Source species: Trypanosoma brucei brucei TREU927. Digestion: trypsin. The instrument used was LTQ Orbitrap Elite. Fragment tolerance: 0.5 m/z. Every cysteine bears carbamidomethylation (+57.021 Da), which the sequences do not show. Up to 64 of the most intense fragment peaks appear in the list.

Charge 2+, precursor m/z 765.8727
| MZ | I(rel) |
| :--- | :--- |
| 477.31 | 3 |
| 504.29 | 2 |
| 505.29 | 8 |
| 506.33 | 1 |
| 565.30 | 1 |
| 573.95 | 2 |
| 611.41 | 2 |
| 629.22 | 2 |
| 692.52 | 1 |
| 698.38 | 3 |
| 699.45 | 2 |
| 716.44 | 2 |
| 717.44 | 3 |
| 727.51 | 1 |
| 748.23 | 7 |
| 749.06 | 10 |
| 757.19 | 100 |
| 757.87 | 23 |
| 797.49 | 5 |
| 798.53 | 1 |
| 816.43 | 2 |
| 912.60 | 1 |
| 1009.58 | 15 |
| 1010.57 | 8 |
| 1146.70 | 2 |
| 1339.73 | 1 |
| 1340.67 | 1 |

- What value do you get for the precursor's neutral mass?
  Result 1529.731 Da; calc: (m/z − 1.00728) × 2.

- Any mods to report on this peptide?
  Nope.

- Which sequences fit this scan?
  1. QQQHPDVSGHIER: confident, 99%

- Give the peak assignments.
  611.41 is y5+ | 698.38 is y6+ | 797.49 is y7+ | 1009.58 is y9+ | 573.95 is y10++ | 504.29 is b4-H2O+ | 505.29 is b4-NH3+ | 717.44 is b6-NH3+ | 816.43 is b7-NH3+ | 757.19 is precursor-H2O++ | 506.33 is b4-NH3+ iso1 | 699.45 is y6+ iso1 | 798.53 is y7+ iso1 | 1010.57 is y9+ iso1